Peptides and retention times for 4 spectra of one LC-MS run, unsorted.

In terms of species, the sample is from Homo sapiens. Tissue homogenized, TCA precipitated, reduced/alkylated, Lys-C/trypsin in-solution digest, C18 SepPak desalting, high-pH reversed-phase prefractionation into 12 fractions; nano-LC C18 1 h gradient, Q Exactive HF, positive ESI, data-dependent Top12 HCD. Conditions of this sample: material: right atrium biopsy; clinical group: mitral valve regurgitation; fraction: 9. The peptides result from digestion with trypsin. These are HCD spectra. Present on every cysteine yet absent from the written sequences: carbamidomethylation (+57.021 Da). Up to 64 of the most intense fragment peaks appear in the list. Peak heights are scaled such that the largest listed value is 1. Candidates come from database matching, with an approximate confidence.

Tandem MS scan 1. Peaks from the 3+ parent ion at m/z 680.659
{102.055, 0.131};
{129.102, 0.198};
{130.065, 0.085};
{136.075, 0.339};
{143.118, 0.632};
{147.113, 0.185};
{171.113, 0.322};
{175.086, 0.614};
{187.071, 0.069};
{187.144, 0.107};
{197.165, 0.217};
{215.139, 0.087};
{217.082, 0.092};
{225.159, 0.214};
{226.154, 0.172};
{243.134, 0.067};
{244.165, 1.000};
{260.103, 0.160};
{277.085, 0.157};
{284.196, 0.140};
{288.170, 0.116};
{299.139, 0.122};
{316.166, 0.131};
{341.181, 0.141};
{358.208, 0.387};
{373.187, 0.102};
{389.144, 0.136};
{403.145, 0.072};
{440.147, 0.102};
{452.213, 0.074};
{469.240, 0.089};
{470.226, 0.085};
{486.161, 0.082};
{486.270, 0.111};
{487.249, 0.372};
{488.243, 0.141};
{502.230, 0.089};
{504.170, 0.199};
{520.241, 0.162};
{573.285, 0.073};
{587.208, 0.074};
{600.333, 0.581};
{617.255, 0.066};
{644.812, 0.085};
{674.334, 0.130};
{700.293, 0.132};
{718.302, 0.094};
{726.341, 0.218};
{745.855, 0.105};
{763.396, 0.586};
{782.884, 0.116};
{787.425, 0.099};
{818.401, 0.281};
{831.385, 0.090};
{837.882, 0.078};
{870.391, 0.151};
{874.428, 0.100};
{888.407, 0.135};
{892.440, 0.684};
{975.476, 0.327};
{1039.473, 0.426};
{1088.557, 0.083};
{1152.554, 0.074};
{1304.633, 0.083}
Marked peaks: [(147.113, "y1 +K"), (244.165, "y2 +P"), (358.208, "y3 +N"), (487.249, "y4 +E"), (600.333, "y5 +L"), (763.396, "y6 +Y"), (892.440, "y7 +E"), (1039.473, "y8 +M[Oxidation]"), (520.241, "y8²⁺"), (1152.554, "y9 +L"), (171.113, "b2 +GI"), (284.196, "b3 +I"), (486.270, "b4 +W[Oxidation]"), (888.407, "b8"), (129.102, "y1-H2O"), (226.154, "y2-H2O"), (341.181, "y3-NH3"), (469.240, "y4-H2O"), (470.226, "y4-NH3"), (874.428, "y7-H2O"), (975.476, "y8-CH4SO"), (488.243, "y8-CH4SO²⁺"), (1088.557, "y9-CH4SO"), (1304.633, "y11-CH4SO"), (870.391, "b8-H2O"), (143.118, "a2"), (187.071, "internal-GE"), (187.144, "internal-TL-CO"), (215.139, "internal-TL"), (217.082, "internal-DT"), (243.134, "internal-LE"), (260.103, "internal-W[Oxidation]G"), (277.085, "internal-M[Oxidation]E"), (288.170, "internal-IW[Oxidation]-CO"), (316.166, "internal-IW[Oxidation]"), (373.187, "internal-IW[Oxidation]G"), (389.144, "internal-W[Oxidation]GE"), (403.145, "internal-GEDT"), (440.147, "internal-M[Oxidation]EY"), (502.230, "internal-IW[Oxidation]GE"), (504.170, "internal-W[Oxidation]GED"), (102.055, "imm. E"), (136.075, "imm. Y")]
Sequences that fit:
1) GIIW[Oxidation]GEDTLM[Oxidation]EYLENPK - strong
RT: 55.1 min

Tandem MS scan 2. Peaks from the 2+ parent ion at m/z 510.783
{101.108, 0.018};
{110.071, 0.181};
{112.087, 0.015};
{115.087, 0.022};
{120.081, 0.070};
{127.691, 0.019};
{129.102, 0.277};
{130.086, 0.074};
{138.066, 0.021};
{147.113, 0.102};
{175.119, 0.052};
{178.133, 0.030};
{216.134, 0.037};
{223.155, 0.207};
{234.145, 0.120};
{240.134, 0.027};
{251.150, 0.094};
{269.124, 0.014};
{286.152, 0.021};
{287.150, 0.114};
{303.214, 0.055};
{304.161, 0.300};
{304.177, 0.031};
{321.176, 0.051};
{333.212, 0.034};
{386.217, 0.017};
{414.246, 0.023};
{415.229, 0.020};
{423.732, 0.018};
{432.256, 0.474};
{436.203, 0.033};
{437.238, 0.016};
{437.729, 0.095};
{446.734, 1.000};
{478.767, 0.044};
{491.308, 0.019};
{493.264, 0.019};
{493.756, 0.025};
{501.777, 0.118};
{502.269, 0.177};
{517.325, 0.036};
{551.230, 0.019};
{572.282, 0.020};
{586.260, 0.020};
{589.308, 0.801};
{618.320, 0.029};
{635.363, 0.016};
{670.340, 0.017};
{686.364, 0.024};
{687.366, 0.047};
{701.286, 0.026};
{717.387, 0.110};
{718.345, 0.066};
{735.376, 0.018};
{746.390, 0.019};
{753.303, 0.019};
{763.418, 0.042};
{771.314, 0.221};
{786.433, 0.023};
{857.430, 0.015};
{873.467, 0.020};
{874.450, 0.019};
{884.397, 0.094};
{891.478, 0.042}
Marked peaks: [(147.113, "y1 +K"), (303.214, "y2 +R"), (432.256, "y3 +Q[Deamidated]"), (618.320, "y5 +AD"), (717.387, "y6 +V"), (304.177, "b2 +FR"), (589.308, "b5 +VAD"), (718.345, "b6 +Q[Deamidated]"), (874.450, "b7 +R"), (437.729, "b7²⁺"), (129.102, "y1-H2O"), (130.086, "y1-NH3"), (414.246, "y3-H2O"), (415.229, "y3-NH3"), (287.150, "b2-NH3"), (386.217, "b3-NH3"), (572.282, "b5-NH3"), (286.152, "b5-H2O²⁺"), (857.430, "b7-NH3"), (501.777, "precursor-H2O²⁺"), (502.269, "precursor-NH3²⁺"), (101.108, "imm. K"), (112.087, "imm. R-NH3"), (120.081, "imm. F")]
Sequences that fit:
1) FRVADQ[Deamidated]RK - very strong
RT: 7.7 min

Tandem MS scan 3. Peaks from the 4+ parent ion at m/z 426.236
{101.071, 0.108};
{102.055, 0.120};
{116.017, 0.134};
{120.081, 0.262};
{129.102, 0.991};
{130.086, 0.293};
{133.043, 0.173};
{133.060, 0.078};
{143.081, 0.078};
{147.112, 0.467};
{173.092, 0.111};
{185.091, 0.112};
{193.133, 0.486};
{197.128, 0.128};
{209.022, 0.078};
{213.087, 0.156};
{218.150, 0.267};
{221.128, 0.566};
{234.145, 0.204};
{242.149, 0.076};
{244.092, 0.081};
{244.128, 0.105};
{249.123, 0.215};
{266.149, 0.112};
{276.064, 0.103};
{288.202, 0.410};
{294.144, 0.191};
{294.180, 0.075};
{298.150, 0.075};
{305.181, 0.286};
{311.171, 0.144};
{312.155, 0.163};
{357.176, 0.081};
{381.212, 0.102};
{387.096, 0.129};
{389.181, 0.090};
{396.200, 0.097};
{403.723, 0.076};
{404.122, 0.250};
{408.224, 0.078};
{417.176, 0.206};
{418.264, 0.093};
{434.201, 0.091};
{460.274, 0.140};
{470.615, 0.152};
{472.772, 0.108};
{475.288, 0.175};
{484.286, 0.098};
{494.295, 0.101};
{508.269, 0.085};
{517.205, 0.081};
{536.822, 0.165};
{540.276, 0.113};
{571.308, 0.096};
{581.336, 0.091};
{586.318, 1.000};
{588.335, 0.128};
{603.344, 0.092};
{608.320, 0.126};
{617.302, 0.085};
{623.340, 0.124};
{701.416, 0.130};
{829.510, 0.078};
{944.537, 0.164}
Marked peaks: [(147.112, "y1 +K"), (218.150, "y2 +A"), (460.274, "y4 +LE"), (588.335, "y5 +Q"), (701.416, "y6 +I"), (829.510, "y7 +K"), (944.537, "y8 +N[Deamidated]"), (472.772, "y8²⁺"), (536.822, "y9²⁺ +K"), (276.064, "b2 +CD"), (404.122, "b3 +Q"), (517.205, "b4 +L"), (129.102, "y1-H2O"), (130.086, "y1-NH3"), (571.308, "y5-NH3"), (387.096, "b3-NH3"), (133.043, "a1"), (357.176, "internal-DQL"), (101.071, "imm. Q"), (102.055, "imm. E")]
Sequences that fit:
1) CDQLIKN[Deamidated]KIQLEAK - very strong
RT: 28.7 min

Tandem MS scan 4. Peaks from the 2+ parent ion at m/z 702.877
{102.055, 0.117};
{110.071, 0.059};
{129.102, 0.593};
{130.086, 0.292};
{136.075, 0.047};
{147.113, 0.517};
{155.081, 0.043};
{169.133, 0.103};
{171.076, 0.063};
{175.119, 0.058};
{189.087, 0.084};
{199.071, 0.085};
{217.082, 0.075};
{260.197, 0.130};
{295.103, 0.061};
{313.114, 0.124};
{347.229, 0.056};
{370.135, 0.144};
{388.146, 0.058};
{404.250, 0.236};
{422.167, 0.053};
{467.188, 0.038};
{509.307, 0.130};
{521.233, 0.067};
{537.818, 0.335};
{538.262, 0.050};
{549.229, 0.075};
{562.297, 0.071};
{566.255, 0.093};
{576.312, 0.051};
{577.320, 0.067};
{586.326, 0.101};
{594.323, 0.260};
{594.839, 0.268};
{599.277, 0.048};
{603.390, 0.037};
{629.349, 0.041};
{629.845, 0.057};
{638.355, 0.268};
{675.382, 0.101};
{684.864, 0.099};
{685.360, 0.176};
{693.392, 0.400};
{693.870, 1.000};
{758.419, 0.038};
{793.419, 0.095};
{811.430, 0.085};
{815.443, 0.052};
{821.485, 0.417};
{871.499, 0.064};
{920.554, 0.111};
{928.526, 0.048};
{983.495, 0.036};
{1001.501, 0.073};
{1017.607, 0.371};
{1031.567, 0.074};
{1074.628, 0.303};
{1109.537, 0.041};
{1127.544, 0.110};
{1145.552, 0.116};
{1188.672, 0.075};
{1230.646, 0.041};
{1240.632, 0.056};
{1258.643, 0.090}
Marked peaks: [(147.113, "y1 +K"), (260.197, "y2 +I"), (347.229, "y3 +S"), (404.250, "y4 +G"), (594.323, "y5 +W[Trp->Kynurenin]"), (693.392, "y6 +V"), (821.485, "y7 +K"), (920.554, "y8 +V"), (1017.607, "y9 +P"), (509.307, "y9²⁺"), (1074.628, "y10 +G"), (537.818, "y10²⁺"), (1188.672, "y11 +N"), (594.839, "y11²⁺"), (638.355, "y12²⁺ +S"), (217.082, "b2 +ES"), (388.146, "b4 +NG"), (811.430, "b8"), (1001.501, "b9 +W[Trp->Kynurenin]"), (1145.552, "b11 +GS"), (1258.643, "b12 +I"), (129.102, "y1-H2O"), (130.086, "y1-NH3"), (576.312, "y5-H2O"), (675.382, "y6-H2O"), (586.326, "y11-NH3²⁺"), (629.349, "y12-H2O²⁺"), (629.845, "y12-NH3²⁺"), (199.071, "b2-H2O"), (313.114, "b3-H2O"), (370.135, "b4-H2O"), (467.188, "b5-H2O"), (566.255, "b6-H2O"), (793.419, "b8-H2O"), (983.495, "b9-H2O"), (1127.544, "b11-H2O"), (1240.632, "b12-H2O"), (102.055, "a1"), (189.087, "a2"), (1230.646, "a12"), (693.870, "precursor-H2O²⁺"), (155.081, "internal-GP")]
Sequences that fit:
1) ESNGPVKVW[Trp->Kynurenin]GSIK - strong
RT: 24.5 min